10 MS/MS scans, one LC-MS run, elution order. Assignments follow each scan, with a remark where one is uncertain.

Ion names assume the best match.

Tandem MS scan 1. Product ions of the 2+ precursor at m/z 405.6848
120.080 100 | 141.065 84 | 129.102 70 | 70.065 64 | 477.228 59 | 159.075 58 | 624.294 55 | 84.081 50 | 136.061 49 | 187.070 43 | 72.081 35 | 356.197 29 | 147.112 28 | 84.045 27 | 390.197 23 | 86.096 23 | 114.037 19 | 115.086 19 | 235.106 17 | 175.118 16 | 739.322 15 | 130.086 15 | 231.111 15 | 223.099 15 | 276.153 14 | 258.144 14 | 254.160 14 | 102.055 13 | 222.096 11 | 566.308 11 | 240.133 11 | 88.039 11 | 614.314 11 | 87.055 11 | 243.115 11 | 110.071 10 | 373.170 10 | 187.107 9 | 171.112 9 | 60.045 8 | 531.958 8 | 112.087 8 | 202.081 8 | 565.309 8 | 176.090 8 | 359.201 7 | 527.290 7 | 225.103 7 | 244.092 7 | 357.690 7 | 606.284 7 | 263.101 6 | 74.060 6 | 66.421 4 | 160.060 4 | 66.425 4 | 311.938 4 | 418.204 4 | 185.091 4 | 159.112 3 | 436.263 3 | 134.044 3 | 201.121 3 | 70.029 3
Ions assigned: 147.112 y1; 276.153 y2; 390.197 y3; 477.228 y4; 624.294 y5; 739.322 y6; 187.070 b2; 129.102 y1-H2O; 130.086 y1-NH3; 258.144 y2-H2O; 373.170 y3-NH3; 606.284 y5-H2O; 159.075 a2; 60.045 imm. S; 84.045 imm. E-H2O; 84.081 imm. K-NH3; 87.055 imm. N; 88.039 imm. D; 102.055 imm. E; 120.080 imm. F
Best candidate: ADFSNEK (prob. 0.98)
From protein: Acylphosphatase-2 (Acyp2, P35745)

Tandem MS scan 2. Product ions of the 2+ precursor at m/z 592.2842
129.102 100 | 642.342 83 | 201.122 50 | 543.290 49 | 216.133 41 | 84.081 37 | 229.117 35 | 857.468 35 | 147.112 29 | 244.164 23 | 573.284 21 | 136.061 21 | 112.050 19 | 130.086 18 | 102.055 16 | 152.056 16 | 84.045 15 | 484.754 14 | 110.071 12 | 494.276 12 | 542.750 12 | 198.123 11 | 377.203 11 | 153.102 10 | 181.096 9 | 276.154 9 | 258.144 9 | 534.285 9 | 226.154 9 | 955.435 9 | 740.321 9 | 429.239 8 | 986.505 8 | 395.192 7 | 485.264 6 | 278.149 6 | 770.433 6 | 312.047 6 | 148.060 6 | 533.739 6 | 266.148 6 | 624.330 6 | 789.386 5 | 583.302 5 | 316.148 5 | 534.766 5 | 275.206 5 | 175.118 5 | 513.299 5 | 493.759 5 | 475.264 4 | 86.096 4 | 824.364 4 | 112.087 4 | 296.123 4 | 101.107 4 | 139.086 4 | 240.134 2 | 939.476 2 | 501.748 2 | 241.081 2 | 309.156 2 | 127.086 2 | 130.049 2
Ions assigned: 147.112 y1; 276.154 y2; 377.203 y3; 740.321 y6; 955.435 y8; 542.750 y9++; 229.117 b2; 316.148 b3; 129.102 y1-H2O; 130.086 y1-NH3; 258.144 y2-H2O; 642.342 y6-H3PO4; 770.433 y7-H3PO4; 857.468 y8-H3PO4; 429.239 y8-H3PO4++; 986.505 y9-H3PO4; 493.759 y9-H3PO4++; 533.739 y9-H2O++; 939.476 b9-H3PO4; 201.122 a2; 543.290 p-H3PO4++; 198.123 SK-H2O internal; 216.133 SK internal; 226.154 KP internal; 84.045 imm. E-H2O; 84.081 imm. K-NH3; 101.107 imm. K; 102.055 imm. E
Best candidate: VESKPS[Phospho]VTEK (prob. 0.95)
From protein: Microtubule-associated protein 1B (Map1b, P15205)

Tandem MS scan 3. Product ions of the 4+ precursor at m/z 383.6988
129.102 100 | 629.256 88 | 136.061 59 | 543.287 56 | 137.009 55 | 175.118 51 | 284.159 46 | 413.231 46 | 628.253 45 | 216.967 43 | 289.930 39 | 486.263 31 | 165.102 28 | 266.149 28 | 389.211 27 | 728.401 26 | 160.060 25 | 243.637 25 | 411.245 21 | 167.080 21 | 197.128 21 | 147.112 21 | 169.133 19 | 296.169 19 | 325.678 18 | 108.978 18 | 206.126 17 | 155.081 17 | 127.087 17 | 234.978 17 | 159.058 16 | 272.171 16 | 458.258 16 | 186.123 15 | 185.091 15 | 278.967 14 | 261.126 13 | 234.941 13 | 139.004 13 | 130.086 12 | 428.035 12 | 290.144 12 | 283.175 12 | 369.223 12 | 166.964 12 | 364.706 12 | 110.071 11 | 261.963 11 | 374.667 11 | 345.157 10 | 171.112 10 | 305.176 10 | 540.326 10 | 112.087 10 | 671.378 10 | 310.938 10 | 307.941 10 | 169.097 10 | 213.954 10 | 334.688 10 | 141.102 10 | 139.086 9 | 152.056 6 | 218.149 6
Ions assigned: -
Best candidate: unidentified

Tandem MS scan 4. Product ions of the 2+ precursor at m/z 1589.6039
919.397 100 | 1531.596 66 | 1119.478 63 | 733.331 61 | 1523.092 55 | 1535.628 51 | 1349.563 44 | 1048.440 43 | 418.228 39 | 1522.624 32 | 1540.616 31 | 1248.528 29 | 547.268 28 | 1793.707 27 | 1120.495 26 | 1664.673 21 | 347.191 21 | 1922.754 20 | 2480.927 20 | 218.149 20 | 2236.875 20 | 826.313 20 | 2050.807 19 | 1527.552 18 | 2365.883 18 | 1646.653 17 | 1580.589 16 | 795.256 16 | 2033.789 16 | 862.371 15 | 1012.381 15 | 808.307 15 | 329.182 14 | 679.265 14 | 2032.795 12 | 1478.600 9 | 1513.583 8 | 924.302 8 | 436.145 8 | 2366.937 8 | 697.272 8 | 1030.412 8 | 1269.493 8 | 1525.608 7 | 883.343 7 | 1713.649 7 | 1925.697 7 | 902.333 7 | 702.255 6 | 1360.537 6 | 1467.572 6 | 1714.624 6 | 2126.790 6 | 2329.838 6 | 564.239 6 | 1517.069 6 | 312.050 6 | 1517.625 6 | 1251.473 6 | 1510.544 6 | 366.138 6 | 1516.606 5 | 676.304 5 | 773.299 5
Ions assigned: 218.149 y2; 347.191 y3; 418.228 y4; 547.268 y5; 676.304 y6; 733.331 y7; 862.371 y8; 919.397 y9; 1048.440 y10; 1119.478 y11; 1248.528 y12; 1349.563 y13; 1478.600 y14; 1535.628 y15; 1664.673 y16; 1793.707 y17; 1922.754 y18; 2050.807 y19; 2236.875 y21; 2365.883 y22; 2480.927 y23; 329.182 y3-H2O; 1030.412 y10-H2O; 1517.625 y15-H2O; 1646.653 y16-H2O; 2033.789 y19-NH3; 1360.537 y25-H2O++; 795.256 b7-H2O; 924.302 b8-H2O; 773.299 b14-H3PO4++; 1540.616 p-H3PO4++; 1580.589 p-H2O++
Best candidate: EGSS[Phospho]EKDEGEQEEEGETEAEGEGEEAEAK (prob. 0.55); else EGS[Phospho]SEKDEGEQEEEGETEAEGEGEEAEAK (prob. 0.40)
These differ only in where the modification sits.
From protein: Neurofilament medium polypeptide (Nefm, P12839)

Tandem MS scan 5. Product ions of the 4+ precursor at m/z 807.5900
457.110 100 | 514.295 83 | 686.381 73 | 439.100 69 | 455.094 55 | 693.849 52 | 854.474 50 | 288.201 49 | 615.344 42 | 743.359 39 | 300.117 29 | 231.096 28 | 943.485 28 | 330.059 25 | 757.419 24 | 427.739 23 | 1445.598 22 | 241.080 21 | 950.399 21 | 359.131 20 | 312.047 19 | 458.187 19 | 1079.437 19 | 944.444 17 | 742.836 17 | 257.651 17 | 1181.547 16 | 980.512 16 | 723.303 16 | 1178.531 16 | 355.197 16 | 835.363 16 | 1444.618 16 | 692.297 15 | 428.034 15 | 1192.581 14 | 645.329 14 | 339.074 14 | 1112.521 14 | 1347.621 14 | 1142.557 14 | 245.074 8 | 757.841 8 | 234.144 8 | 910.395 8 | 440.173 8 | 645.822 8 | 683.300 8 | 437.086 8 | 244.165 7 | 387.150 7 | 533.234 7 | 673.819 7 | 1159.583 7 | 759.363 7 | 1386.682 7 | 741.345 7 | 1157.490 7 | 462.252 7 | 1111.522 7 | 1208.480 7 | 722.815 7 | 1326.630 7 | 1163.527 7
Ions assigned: -
Best candidate: unidentified

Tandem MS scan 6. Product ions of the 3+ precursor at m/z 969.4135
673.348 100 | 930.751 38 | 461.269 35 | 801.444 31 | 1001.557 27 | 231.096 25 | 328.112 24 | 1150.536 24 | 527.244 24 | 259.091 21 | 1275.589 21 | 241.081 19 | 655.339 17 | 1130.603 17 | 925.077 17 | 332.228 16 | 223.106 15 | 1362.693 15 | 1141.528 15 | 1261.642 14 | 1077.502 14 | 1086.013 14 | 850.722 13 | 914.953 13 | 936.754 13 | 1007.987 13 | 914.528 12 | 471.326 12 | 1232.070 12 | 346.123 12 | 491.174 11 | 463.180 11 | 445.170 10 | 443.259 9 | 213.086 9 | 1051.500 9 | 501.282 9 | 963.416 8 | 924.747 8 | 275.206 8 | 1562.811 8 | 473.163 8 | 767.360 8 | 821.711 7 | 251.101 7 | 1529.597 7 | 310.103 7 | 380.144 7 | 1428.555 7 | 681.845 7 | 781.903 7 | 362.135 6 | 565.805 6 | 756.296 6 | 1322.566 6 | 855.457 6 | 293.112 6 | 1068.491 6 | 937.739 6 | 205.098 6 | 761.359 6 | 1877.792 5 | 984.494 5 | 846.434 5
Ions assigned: 275.206 y2; 332.228 y3; 461.269 y4; 673.348 y6; 801.444 y7; 914.528 y8; 1001.557 y9; 501.282 y9++; 1130.603 y10; 565.805 y10++; 1261.642 y11; 1362.693 y12; 681.845 y12++; 1562.811 y14; 781.903 y14++; 846.434 y15++; 914.953 y16++; 1007.987 y18++; 1051.500 y19++; 259.091 b2; 346.123 b3; 443.259 y4-H2O; 655.339 y6-H2O; 1086.013 y20-H3PO4++; 1150.536 y21-H3PO4++; 1232.070 y22-H3PO4++; 1275.589 y23-H3PO4++; 241.081 b2-H2O; 328.112 b3-H2O; 491.174 b4-H2O; 231.096 a2; 936.754 p-H3PO4+++; 963.416 p-H2O+++; 213.086 PD internal; 223.106 SY-CO internal; 251.101 SY internal; 293.112 YE internal; 362.135 TME internal; 380.144 ESY internal; 527.244 PDEGK internal
Best candidate: EESYES[Phospho]SGEHESLTMESLKPDEGKK (prob. 0.90); else EESYESS[Phospho]GEHESLTMESLKPDEGKK (prob. 0.05)
These differ only in where the modification sits.
From protein: Microtubule-associated protein 2 (Map2, P15146)

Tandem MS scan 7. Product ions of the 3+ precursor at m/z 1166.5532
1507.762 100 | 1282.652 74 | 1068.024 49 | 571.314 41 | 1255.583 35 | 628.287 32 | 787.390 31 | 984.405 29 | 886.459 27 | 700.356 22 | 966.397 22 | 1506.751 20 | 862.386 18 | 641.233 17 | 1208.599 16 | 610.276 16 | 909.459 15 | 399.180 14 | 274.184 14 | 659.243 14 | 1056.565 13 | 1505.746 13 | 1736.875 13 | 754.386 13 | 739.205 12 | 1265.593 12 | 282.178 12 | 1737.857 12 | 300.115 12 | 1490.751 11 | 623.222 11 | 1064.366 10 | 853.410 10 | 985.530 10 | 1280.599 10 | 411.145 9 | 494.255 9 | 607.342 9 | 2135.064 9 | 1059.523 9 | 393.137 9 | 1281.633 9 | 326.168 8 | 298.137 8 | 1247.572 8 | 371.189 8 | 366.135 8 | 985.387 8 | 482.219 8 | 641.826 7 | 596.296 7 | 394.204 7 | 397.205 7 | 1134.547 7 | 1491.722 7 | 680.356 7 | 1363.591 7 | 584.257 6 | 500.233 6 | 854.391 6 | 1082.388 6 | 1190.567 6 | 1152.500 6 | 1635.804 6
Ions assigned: 274.184 y2; 571.314 y5; 700.356 y6; 787.390 y7; 394.204 y7++; 886.459 y8; 985.530 y9; 1056.565 y10; 1282.652 y12; 641.826 y12++; 1507.762 y14; 754.386 y14++; 1635.804 y15; 1736.875 y16; 2135.064 y20; 1068.024 y20++; 1208.599 y23++; 1082.388 b9; 1490.751 y14-NH3; 909.459 y17-H2O++; 1059.523 y20-NH3++; 659.243 b6-H3PO4; 739.205 b6-H2O; 984.405 b9-H3PO4; 1064.366 b9-H2O; 1152.500 b11-H3PO4; 1265.593 b12-H3PO4; 282.178 IPA internal; 298.137 PEA internal; 300.115 PSD internal; 326.168 PDI internal; 397.205 DIPA internal; 494.255 PDIPA internal; 500.233 PSDVT internal; 607.342 PDIPAI internal; 628.287 PSDVTQ internal
Best candidate: EES[Phospho]TETPDIPAIPSDVTQPQPEAVVSEPAEVR (prob. 0.45); else EEST[Phospho]ETPDIPAIPSDVTQPQPEAVVSEPAEVR (prob. 0.25); else EESTET[Phospho]PDIPAIPSDVTQPQPEAVVSEPAEVR (prob. 0.20)
These differ only in where the modification sits.
From protein: Microtubule-associated protein 2 (Map2, P15146)

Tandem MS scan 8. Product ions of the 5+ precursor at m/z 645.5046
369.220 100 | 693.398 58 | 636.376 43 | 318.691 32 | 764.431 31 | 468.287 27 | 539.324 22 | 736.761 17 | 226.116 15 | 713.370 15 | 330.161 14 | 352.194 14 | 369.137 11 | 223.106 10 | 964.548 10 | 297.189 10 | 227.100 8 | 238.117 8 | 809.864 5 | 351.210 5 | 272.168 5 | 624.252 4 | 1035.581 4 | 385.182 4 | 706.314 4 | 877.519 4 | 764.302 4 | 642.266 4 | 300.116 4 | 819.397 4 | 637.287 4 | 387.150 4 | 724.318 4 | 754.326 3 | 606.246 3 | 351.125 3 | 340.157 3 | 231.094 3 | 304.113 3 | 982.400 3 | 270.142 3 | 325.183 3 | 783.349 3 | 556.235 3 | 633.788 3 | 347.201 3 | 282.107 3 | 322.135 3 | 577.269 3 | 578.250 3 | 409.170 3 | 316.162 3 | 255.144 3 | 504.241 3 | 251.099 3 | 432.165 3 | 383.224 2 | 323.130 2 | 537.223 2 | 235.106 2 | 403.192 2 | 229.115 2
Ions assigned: 272.168 y2; 369.220 y3; 468.287 y4; 539.324 y5; 636.376 y6; 318.691 y6++; 693.398 y7; 347.201 y7++; 764.431 y8; 877.519 y9; 964.548 y10; 1035.581 y11; 231.094 b2; 255.144 y2-NH3; 351.210 y3-H2O; 352.194 y3-NH3; 300.116 b3-H2O; 387.150 b4-H2O; 642.266 b7-H2O; 982.400 b10-NH3; 223.106 SY-CO internal; 226.116 PQ internal; 235.106 FS internal; 251.099 SY internal; 316.162 PAF internal; 322.135 SYA internal; 325.183 GPAV internal; 340.157 PQN internal; 403.192 PAFS internal; 637.287 PAFSYA internal
Best candidate: ETSSPASPQNLQSDT[Phospho]PAFSYASLAGPAVPPR (prob. 0.25); else ETSSPAS[Phospho]PQNLQSDTPAFSYASLAGPAVPPR (prob. 0.20); else ETSSPASPQNLQSDTPAFSY[Phospho]ASLAGPAVPPR (prob. 0.15); else ETSSPASPQNLQS[Phospho]DTPAFSYASLAGPAVPPR (prob. 0.10)
These differ only in where the modification sits.

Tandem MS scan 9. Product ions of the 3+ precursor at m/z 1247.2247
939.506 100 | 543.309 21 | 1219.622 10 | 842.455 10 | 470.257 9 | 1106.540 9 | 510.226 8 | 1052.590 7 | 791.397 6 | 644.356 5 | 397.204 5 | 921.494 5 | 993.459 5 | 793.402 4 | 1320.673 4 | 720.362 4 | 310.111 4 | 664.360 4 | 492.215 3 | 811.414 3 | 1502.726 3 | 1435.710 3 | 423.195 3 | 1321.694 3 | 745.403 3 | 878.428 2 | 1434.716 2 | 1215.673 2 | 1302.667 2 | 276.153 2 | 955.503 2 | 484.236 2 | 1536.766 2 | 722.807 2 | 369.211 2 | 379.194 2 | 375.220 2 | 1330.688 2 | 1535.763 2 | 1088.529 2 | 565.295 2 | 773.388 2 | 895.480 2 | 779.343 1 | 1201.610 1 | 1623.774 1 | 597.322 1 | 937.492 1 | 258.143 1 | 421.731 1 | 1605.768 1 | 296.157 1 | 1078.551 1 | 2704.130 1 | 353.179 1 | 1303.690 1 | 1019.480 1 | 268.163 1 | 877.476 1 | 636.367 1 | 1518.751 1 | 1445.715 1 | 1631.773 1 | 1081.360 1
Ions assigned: 276.153 y2; 375.220 y3; 543.309 y5; 644.356 y6; 745.403 y7; 842.455 y8; 421.731 y8++; 939.506 y9; 470.257 y9++; 1052.590 y10; 1330.688 y12; 1445.715 y13; 1502.726 y14; 1631.773 y15; 310.111 b3; 423.195 b4; 510.226 b5; 720.362 b7; 791.397 b8; 878.428 b9; 993.459 b10; 1106.540 b11; 1219.622 b12; 1320.673 b13; 1434.716 b14; 1535.763 b15; 258.143 y2-H2O; 921.494 y9-H2O; 492.215 b5-H2O; 773.388 b8-H2O; 1088.529 b11-H2O; 1201.610 b12-H2O; 1302.667 b13-H2O; 1605.768 b16-NH3; 1078.551 a11; 268.163 PAV internal; 296.157 PPT internal; 369.211 SPLA internal; 397.204 PPTT internal; 484.236 PLASD internal; 565.295 PPTTPA internal; 597.322 PLASDI internal; 1435.710 b14 13C; 1536.766 b15 13C
Best candidate: GHDLSPLASDILTNTSGS[Phospho]M[Oxidation]DEGDDYLPPTTPAVEK (prob. 0.50); else GHDLSPLASDILTNTS[Phospho]GSM[Oxidation]DEGDDYLPPTTPAVEK (prob. 0.45)
These differ only in where the modification sits.
From protein: Microtubule-associated protein 2 (Map2, P15146)

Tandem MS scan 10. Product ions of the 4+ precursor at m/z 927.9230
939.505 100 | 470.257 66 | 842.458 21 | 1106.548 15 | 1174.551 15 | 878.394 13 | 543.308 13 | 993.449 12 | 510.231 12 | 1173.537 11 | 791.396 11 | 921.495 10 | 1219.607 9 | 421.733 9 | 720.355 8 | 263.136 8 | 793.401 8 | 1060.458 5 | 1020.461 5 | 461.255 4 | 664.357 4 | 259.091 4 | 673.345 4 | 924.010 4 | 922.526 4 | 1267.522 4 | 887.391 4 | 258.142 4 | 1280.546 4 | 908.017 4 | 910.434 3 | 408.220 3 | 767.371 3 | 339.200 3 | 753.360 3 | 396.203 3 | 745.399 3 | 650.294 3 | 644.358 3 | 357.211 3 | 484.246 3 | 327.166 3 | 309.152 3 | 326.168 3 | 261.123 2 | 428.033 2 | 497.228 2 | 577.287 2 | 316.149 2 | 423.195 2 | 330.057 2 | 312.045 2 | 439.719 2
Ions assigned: -
Best candidate: unknown

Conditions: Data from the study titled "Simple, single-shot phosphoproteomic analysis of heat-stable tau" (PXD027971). The study covers Macaca mulatta and Rattus norvegicus. Heat-stable (boiled, high salt, beta-mercaptoethanol) brain lysate; DTT or TCEP reduction, iodoacetamide alkylation, trypsin digestion, C18 desalting; total or TiO2-enriched phosphopeptides; nanoAcquity C18 140 min gradient, Q Exactive Plus, top-20 DDA HCD. Proteins were proteolysed with trypsin.